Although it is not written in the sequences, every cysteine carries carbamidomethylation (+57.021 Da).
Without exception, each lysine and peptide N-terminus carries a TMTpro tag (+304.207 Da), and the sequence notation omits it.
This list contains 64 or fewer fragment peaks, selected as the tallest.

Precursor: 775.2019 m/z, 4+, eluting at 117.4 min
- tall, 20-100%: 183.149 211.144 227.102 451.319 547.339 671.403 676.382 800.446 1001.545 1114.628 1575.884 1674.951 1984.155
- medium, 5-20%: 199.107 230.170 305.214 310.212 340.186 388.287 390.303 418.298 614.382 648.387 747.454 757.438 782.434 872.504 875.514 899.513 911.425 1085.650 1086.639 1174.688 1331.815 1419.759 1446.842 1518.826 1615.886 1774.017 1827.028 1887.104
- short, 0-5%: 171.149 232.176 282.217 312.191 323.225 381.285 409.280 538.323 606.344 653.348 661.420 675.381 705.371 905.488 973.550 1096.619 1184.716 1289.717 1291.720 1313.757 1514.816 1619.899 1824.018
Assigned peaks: 676.382 is b3; 1001.545 is b6; 1114.628 is b7; 227.102 is internal PE; 671.403 is y3; 1674.951 is y9; 211.144 is internal LP; 1984.155 is y12; 800.446 is y4; 183.149 is internal LP-CO; 547.339 is b2; 451.319 is y1; 1575.884 is y8; 418.298 is b1; 310.212 is internal PLV; 1331.815 is y6; 1446.842 is y7; 305.214 is intact tag; 340.186 is internal PEL; 199.107 is internal PE-CO; 1774.017 is y10; 899.513 is y5; 648.387 is a3; 614.382 is y2; 1086.639 is a7; 390.303 is a1; 757.438 is b4-H2O; 1887.104 is y11; 872.504 is b5; 782.434 is y4-H2O; 973.550 is a6; 409.280 is internal PLVV; 653.348 is internal PLVVED; 1096.619 is b7-H2O; 661.420 is internal KVE; 538.323 is internal PLVVE
Peptide call: IEEVPELPLVVEDKVEGYK
Chance of being right: 99%
Molecular formula: C124[13C]21H236N24[15N]6O42 | Monoisotopic mass: 3096.7780 Da | Error: +0.2 ppm | Matched intensity: 80% | Bond coverage: 17 of 18 | Taxon: Mus musculus | Observed mass: 3096.778 Da | Stretches of unproven order: V4-P5

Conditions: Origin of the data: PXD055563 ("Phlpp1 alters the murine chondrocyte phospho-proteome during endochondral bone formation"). The sample originates from Mus musculus. Conditions of this sample: material: chondrocytes; extract: total protein (unenriched); fraction: 12. Digestion of the proteins employed trypsin. The instrument used was Orbitrap Fusion Lumos.